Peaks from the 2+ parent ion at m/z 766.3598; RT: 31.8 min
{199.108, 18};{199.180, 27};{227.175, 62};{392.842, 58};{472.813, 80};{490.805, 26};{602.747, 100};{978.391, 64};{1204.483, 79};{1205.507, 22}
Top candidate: LITPEDDETDEVR
ID confidence: 90%
Competing matches: n/a
Modifications: none | Theoretical neutral mass: 1530.7049 Da | Error: +0.1 ppm | Explained intensity: 65% | Order not shown by the fragments: P4-E5, D6-R13
What each peak is:
{199.108, 18} internal TP;{199.180, 27} a2;{227.175, 62} b2;{392.842, 58} unassigned;{472.813, 80} unassigned;{490.805, 26} unassigned;{602.747, 100} y10++;{978.391, 64} y8;{1204.483, 79} y10;{1205.507, 22} unassigned

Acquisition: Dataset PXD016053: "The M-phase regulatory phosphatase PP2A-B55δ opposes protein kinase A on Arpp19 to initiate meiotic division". The sample under study is from Xenopus laevis. Enzyme: trypsin. Acquisition was done on Q Exactive Plus.